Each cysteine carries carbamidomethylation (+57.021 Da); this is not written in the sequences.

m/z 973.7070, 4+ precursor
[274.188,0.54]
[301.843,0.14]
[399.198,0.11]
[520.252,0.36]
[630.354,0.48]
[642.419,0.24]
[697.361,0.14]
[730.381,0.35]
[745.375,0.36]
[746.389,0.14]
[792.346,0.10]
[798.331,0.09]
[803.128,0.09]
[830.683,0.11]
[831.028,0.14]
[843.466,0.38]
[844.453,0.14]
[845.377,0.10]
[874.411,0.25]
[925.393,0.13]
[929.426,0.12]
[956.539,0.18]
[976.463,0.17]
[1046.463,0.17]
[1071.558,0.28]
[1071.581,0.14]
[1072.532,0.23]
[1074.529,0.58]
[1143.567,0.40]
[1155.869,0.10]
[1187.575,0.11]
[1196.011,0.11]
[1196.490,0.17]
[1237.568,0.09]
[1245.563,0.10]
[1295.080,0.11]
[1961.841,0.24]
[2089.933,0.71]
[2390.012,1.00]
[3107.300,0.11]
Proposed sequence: AHPDVPIIIDVDTDATEGALCGPFDEAVM(ox)EGLQHDK
Conf.: highly likely, 90%
Formula: C167H259N43O60S2
Backbone bonds with an ion: 11 of 35
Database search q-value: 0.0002
Source protein: Rhodanese domain-containing protein (SMACR_02292, A0A8S8ZIZ9)
Protein positions: 147-182
Observed mass: 3890.799 Da
Peak annotations:
mz,ion
399.198,y3
697.361,y6
1143.567,y10
1961.841,y17
2089.933,y19
1196.011,y22^2
520.252,b5
730.381,b7
843.466,b8
956.539,b9
1071.581,b10
1295.080,y24-H2O^2

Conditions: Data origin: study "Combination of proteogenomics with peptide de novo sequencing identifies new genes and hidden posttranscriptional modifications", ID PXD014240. Species of origin: Sordaria macrospora. enzyme=trypsin.